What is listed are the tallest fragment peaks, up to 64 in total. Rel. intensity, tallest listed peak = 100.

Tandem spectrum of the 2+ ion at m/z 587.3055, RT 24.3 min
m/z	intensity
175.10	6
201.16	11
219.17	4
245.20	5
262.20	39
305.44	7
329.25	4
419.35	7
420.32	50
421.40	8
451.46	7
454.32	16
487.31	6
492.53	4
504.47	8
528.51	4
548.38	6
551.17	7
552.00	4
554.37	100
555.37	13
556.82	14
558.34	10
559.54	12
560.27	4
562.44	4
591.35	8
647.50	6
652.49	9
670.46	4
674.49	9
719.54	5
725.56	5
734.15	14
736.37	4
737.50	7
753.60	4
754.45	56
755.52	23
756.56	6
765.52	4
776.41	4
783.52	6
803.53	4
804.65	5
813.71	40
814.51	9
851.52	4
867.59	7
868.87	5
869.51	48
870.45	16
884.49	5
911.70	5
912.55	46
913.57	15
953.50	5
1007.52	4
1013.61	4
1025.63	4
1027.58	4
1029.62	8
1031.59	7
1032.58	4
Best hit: [+304.2054]-DYSLESR
Reliability: very high, 99%
Other contenders: none
Formula: C43[13C]7H80N13[15N]O18; Error: -1.3 ppm; Backbone bonds with an ion: 6 of 6; Protein: Tetratricopeptide repeat protein 39B (Ttc39b, D3ZC96)
Labelled peaks:
y(1): 175.10
y(2): 262.20
y(4): 504.47
y(5): 591.35
y(6): 754.45
b(1): 420.32
b(3): 670.46
b(4): 783.52
b(5): 912.55
y(2)-17: 245.20
y(4)-17: 487.31
y(6)-18: 736.37
y(6)-17: 737.50
b(3)-18: 652.49
b(4)-18: 765.52
a(5): 884.49
b(1) iso1: 421.40
y(6) iso1: 755.52
b(5) iso1: 913.57

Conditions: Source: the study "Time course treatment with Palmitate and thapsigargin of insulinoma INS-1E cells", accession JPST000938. The sample was prepared from Rattus rattus. Experimental condition: material: INS-1E insulinoma cells; strain: INS-1E. Peptides were produced with trypsin as the protease. The mass spectrometer used was LTQ Orbitrap Velos, with CID as the fragmentation method. Expect fragment mass errors of up to 0.5 m/z.